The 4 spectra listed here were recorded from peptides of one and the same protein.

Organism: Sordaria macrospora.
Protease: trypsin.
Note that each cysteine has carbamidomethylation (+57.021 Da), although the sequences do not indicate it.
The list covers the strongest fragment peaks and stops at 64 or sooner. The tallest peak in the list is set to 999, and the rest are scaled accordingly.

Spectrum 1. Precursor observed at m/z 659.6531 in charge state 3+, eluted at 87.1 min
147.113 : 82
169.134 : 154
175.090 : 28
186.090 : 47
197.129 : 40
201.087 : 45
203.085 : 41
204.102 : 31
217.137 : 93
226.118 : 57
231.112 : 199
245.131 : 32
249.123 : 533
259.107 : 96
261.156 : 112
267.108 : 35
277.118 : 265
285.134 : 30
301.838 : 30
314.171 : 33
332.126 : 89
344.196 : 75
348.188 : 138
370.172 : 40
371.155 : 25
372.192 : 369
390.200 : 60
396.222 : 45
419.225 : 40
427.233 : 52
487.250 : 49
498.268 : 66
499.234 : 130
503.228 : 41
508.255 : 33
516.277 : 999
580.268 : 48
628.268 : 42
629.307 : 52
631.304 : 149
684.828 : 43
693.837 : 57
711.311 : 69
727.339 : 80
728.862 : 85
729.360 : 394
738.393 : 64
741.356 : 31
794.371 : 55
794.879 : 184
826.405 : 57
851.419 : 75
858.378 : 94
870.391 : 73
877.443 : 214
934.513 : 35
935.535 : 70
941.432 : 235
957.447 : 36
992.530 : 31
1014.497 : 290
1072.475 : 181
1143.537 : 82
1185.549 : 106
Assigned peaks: y(1) at 147.113 | y(2) at 261.156 | y(3) at 348.188 | y(4) at 419.225 | y(5) at 516.277 | y(6) at 631.304 | y(8) at 877.443 | y(9) at 1014.497 | y(10) at 1143.537 | y(13)^2 at 728.862 | y(14)^2 at 794.371 | b(2) at 277.118 | b(3) at 390.200 | y(5)-H2O at 498.268 | y(12)-NH3^2 at 684.828 | b(2)-H2O at 259.107 | b(3)-H2O at 372.192 | b(4)-H2O at 503.228 | a(2) at 249.123 | MA-CO internal at 175.090 | AE internal at 201.087 | MA internal at 203.085 | LM-CO internal at 217.137 | LM internal at 245.131 | EH internal at 267.108 | HF internal at 285.134 | AEI internal at 314.171 | MAE internal at 332.126 | PASN internal at 370.172 | DPAS internal at 371.155
Candidates:
#1 EFLMAEIEHFVDPASNK (confident)

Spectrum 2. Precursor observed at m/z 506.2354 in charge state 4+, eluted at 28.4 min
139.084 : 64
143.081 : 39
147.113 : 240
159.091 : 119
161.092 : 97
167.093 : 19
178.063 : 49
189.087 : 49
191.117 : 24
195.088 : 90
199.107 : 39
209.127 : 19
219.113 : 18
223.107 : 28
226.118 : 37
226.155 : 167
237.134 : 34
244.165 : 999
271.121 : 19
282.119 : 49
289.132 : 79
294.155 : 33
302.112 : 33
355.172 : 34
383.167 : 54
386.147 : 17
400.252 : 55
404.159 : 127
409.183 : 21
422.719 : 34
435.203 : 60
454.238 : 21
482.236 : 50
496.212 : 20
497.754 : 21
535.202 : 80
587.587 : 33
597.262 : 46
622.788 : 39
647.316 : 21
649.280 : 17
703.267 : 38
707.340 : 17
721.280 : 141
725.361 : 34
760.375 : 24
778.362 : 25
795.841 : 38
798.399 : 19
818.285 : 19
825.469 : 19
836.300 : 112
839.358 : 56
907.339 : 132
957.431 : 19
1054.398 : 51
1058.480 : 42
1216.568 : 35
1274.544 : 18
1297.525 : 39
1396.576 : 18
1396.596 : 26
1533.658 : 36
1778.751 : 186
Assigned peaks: y(1) at 147.113 | y(2) at 244.165 | y(5) at 647.316 | y(6) at 778.362 | b(2) at 189.087 | b(4) at 383.167 | b(5) at 482.236 | b(6) at 597.262 | b(7) at 725.361 | b(10) at 1058.480 | b(11)^2 at 622.788 | b(15) at 1778.751 | y(2)-H2O at 226.155 | b(7)-H2O at 707.340 | a(2) at 161.092 | a(4) at 355.172 | a(5) at 454.238 | GH-CO internal at 167.093 | FA-CO internal at 191.117 | GH internal at 195.088 | FA internal at 219.113 | HV internal at 237.134 | SGH internal at 282.119 | CK internal at 289.132 | GHV internal at 294.155 | DW internal at 302.112 | CKD internal at 404.159 | GHVD internal at 409.183 | MCKD internal at 535.202 | Imm-W at 159.091
Candidates:
#1 TSGHVDKFADWMCKDPK (confident)

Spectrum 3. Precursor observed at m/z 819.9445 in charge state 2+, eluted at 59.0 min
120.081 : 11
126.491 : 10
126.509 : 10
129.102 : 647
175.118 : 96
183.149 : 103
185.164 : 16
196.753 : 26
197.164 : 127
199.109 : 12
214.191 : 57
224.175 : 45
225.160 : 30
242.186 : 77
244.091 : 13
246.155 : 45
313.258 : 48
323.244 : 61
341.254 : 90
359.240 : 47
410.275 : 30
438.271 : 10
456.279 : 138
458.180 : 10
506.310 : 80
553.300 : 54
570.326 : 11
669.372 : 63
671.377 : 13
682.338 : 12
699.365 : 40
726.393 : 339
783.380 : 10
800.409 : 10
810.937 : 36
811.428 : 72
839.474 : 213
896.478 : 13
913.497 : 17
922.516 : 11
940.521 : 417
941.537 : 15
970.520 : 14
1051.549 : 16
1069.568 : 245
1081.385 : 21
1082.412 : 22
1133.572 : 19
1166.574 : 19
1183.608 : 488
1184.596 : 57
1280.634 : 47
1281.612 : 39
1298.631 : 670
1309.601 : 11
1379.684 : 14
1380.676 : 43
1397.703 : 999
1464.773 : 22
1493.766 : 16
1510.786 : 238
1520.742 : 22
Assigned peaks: y(1) at 175.118 | y(2) at 246.155 | y(3) at 359.240 | y(4) at 506.310 | y(5) at 669.372 | y(6) at 726.393 | y(7) at 839.474 | y(8) at 940.521 | y(9) at 1069.568 | y(10) at 1183.608 | y(11) at 1298.631 | y(12) at 1397.703 | y(13) at 1510.786 | b(2) at 242.186 | b(3) at 341.254 | b(4) at 456.279 | b(5) at 570.326 | b(6) at 699.365 | b(7) at 800.409 | b(8) at 913.497 | b(9) at 970.520 | b(10) at 1133.572 | b(13) at 1464.773 | y(8)-H2O at 922.516 | y(9)-H2O at 1051.549 | y(10)-NH3 at 1166.574 | y(11)-NH3 at 1281.612 | y(12)-H2O at 1379.684 | y(12)-NH3 at 1380.676 | y(13)-NH3 at 1493.766 | b(2)-H2O at 224.175 | b(2)-NH3 at 225.160 | b(3)-H2O at 323.244 | b(4)-H2O at 438.271 | b(5)-NH3 at 553.300 | b(6)-NH3 at 682.338 | b(7)-NH3 at 783.380 | b(8)-NH3 at 896.478 | a(2) at 214.191 | a(3) at 313.258 | p-H2O^2 at 810.937 | p-NH3^2 at 811.428 | NE internal at 244.091 | Imm-F at 120.081
Candidates:
#1 KIVDNETLGYFLAR (confident)

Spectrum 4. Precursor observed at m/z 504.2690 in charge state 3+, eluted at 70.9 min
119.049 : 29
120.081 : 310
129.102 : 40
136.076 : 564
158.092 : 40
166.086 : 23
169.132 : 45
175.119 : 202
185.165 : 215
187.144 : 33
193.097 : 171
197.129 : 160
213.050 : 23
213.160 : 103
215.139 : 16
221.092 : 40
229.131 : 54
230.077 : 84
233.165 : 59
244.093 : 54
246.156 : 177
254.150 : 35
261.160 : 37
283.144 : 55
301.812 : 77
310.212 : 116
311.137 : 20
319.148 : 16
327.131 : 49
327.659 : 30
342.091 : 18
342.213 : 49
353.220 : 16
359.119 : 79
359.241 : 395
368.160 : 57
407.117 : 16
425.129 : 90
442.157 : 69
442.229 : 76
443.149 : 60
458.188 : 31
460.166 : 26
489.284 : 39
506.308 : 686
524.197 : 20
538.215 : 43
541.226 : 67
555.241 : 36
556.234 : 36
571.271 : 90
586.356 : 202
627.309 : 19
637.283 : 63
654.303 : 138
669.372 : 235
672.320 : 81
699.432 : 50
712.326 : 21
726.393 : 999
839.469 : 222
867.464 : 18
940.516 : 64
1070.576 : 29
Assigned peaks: y(1) at 175.119 | y(2) at 246.156 | y(3) at 359.241 | y(4) at 506.308 | y(5) at 669.372 | y(6) at 726.393 | y(7) at 839.469 | y(8) at 940.516 | b(2) at 213.160 | b(4) at 442.229 | b(5) at 571.271 | b(6) at 672.320 | y(1)-NH3 at 158.092 | y(2)-NH3 at 229.131 | y(3)-NH3 at 342.213 | y(4)-NH3 at 489.284 | b(6)-H2O at 654.303 | a(2) at 185.165 | TL-CO internal at 187.144 | GY-CO internal at 193.097 | TL-H2O internal at 197.129 | TL internal at 215.139 | GY internal at 221.092 | DN internal at 230.077 | FL-CO internal at 233.165 | NE internal at 244.093 | FL internal at 261.160 | YF-CO internal at 283.144 | YF internal at 311.137 | DNE internal at 359.119 | GYF internal at 368.160 | VDNE internal at 458.188 | DNET internal at 460.166 | Imm-F at 120.081 | Imm-Y at 136.076
Candidates:
#1 IVDNETLGYFLAR (confident)

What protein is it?
glycine--tRNA ligase (SMACR_08842, A0A8S8ZGD1).

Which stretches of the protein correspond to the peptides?
TSGHVDKFADWMCKDPK (155-171), EFLMAEIEHFVDPASNK (337-353), KIVDNETLGYFLAR (393-406), IVDNETLGYFLAR (394-406).

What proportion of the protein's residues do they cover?
Coverage 7% (48/733 residues).